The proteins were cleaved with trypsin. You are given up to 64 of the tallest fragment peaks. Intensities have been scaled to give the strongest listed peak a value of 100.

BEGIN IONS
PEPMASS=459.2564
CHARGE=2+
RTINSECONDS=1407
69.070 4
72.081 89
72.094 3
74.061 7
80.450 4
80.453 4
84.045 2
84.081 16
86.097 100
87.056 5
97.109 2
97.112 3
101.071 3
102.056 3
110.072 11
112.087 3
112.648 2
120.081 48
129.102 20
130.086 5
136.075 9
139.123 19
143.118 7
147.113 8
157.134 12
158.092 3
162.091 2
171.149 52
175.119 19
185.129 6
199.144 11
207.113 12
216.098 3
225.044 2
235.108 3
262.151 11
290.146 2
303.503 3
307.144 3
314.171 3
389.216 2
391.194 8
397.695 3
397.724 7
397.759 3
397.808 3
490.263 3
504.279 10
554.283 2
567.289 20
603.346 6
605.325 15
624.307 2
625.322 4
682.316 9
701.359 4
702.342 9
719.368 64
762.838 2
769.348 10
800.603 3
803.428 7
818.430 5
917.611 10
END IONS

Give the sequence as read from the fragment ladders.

The precursor sits at m/z 459.2564 with charge 2+, so the neutral mass is 916.498 Da.

Series: y; read from: C-terminus; start: water plus a proton (19.018):
y1 175.119: +156.101 = R
y2 262.151: +87.032 = S
y3 391.194: +129.043 = E
y4 504.279: +113.085 = L/I
y5 605.325: +101.046 = T
y6 719.368: +114.043 = N
y7 818.430: +99.062 = V
Going from the last y ion to the whole peptide (MH+): 99.08 = V

The matching peptide is VVNTLESR; 916.498 Da is its calculated mass. The masses do not tell L from I, so that choice is not read from the ladders.

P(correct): 99%
Annotation: y1 at 175.119, y2 at 262.151, y3 at 391.194, y4 at 504.279, y5 at 605.325, y6 at 719.368, y7 at 818.430, b2 at 199.144, y1-17 at 158.092, y6-18 at 701.359, y6-17 at 702.342, a2 at 171.149, internal NT at 216.098, V immonium at 72.081, T immonium at 74.061, E-18 immonium at 84.045, L/I immonium at 86.097, N immonium at 87.056, E immonium at 102.056, R-17 immonium at 112.087